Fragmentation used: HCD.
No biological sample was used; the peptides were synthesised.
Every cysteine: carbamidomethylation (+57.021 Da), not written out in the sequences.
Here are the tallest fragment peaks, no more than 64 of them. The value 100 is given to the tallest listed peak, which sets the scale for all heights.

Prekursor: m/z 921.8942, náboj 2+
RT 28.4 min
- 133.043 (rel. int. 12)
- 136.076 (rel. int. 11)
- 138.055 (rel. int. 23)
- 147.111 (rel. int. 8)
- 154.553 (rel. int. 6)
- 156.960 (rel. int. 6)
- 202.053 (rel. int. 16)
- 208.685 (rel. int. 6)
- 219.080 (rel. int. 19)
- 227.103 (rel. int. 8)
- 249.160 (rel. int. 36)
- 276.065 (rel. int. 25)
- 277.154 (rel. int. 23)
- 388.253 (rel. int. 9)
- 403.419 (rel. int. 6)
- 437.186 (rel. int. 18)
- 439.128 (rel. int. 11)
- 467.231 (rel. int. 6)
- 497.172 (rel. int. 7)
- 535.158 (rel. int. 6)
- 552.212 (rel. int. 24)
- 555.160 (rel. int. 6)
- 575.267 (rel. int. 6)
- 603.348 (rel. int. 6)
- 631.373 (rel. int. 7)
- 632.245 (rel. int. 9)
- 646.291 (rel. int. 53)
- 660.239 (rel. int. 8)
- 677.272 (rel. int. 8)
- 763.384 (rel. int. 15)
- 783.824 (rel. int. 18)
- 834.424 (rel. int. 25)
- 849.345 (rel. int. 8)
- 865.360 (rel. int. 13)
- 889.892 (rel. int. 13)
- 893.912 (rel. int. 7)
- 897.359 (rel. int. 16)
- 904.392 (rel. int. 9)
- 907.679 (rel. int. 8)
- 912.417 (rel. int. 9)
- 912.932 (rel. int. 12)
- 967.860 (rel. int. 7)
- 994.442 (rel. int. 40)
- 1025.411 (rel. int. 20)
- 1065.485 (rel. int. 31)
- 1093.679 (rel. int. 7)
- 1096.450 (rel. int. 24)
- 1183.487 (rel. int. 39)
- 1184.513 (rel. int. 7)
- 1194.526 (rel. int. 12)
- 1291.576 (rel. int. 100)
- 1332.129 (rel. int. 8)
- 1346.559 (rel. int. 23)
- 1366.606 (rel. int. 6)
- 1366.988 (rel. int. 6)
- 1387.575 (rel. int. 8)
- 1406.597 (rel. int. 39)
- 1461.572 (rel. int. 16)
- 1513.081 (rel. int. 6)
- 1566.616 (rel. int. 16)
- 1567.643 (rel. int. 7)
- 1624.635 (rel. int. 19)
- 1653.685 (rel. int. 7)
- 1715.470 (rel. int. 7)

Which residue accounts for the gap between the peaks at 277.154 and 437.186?
The gap is 160.032, which matches cysteine (C) with carbamidomethylation, residue mass 160.031.

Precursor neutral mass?
Computed: 1841.774 Da. Method: (m/z − 1.00728) × 2.

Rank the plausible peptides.
LYCDPEACACSQAGIK 0.99

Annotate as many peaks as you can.
147.11 [y1], 388.25 [y4], 603.35 [y6], 763.38 [y7], 834.42 [y8], 994.44 [y9], 1065.49 [y10], 1194.53 [y11], 1291.58 [y12], 646.29 [y12^2], 1406.60 [y13], 1566.62 [y14], 783.82 [y14^2], 865.36 [y15^2], 277.15 [b2], 437.19 [b3], 552.21 [b4], 849.35 [b7], 249.16 [a2], 227.10 [int(PE)], 276.07 [int(CD)], 439.13 [int(YCD)], 133.04 [Imm-C(cam)], 136.08 [Imm-Y]

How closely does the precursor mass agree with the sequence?
Expected m/z 921.8946; deviation -0.4 ppm.

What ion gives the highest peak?
It is y12 at m/z 1291.576: the last 12 residues (PEACACSQAGIK), charge 1+.

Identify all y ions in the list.
y1, y4, y6, y7, y8, y9, y10, y11, y12, y13, y14 and y15.

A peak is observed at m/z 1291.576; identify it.
The ion y12 accounts for m/z 1291.576: the last 12 residues (PEACACSQAGIK), charge 1+.